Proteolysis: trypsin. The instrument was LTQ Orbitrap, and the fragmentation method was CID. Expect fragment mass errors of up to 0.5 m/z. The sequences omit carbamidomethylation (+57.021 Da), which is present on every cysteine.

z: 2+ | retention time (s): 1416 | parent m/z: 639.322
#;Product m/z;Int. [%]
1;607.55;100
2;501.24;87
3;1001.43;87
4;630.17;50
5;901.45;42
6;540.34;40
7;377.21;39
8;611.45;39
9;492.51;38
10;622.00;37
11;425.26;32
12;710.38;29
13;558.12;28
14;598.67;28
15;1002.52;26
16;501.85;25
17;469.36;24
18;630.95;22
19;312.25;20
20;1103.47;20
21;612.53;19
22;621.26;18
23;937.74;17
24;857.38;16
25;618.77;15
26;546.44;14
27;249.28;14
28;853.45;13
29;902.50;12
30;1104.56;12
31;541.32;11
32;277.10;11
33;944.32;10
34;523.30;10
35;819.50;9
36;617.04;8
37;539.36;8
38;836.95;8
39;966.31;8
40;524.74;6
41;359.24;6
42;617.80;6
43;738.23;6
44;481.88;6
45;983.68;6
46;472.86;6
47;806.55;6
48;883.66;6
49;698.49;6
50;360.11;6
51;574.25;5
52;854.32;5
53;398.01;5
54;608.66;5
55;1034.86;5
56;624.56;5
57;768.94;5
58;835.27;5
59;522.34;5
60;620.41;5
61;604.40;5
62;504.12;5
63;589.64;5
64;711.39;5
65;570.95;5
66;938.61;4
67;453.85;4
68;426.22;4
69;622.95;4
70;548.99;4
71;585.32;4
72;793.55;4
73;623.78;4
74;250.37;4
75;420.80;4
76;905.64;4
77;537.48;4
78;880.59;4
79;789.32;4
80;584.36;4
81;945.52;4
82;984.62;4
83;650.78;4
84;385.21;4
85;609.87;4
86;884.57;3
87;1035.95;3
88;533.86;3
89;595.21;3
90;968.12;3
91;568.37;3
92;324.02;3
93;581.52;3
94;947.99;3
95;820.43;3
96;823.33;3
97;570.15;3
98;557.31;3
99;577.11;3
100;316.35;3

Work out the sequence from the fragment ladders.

A neutral mass of 1276.629 Da follows from the precursor at m/z 639.322 with charge 2+.

y series (read from the C-terminus; start 19.018, water plus a proton):
y2 312.25: +293.23 = a gap, perhaps H + R
y3 425.26: +113.01 = L/I
y4 540.34: +115.08 = D
y5 611.45: +71.11 = A
y6 710.38: +98.93 = V
y7 857.38: +147.00 = a mass that would fit F, or M(+15.99)
y8 944.32: +86.94 = S
y9 1001.43: +57.11 = G
Delta (MH+ - last y): 276.21 = a gap, perhaps E + F, or E + M(+15.99), or L/I + Y

b series, reading in from the N-terminus, initial value a proton (1.007):
b2 277.10: +276.09 = a gap, perhaps E + F, or E + M(+15.99), or L/I + Y
b 568.37: +291.27 = a gap, perhaps C(+57.02) + M, or K/Q + Y
b 853.45: +285.08 = a gap, perhaps E + R, or V + W
b 1103.47: +250.02 = a gap, perhaps H + L/I, or S + Y
From: last b ion; to: whole peptide (MH+ - H2O); difference: 156.16 = R

b 1103.47 plus y 312.25 differs from the neutral mass plus two protons by 137.08 = H

Putting the steps together: {276.09}GS{147.00}VADLHR. This is not a full sequence. Each L may be isoleucine.

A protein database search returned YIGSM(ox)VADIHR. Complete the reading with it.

The gap of 276.09 is YI, calculated 276.147.
The gap of 147.00 is M(ox), calculated 147.035.
The peptide's calculated mass is 1276.623 Da.

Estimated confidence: 0.99
Fragment matches: 249.28 [a2], 277.10 [b2], 312.25 [y2], 425.26 [y3], 426.22 [y3 M+1], 501.24 [y9^2], 522.34 [y4-H2O], 523.30 [y4-NH3], 540.34 [y4], 541.32 [y4 M+1], 558.12 [y10^2], 568.37 [b5], 611.45 [y5], 612.53 [y5 M+1], 630.17 [parent-H2O^2], 710.38 [y6], 711.39 [y6 M+1], 835.27 [b8-H2O], 853.45 [b8], 854.32 [b8 M+1], 857.38 [y7], 944.32 [y8], 1001.43 [y9], 1002.52 [y9 M+1], 1103.47 [b10], 1104.56 [b10 M+1]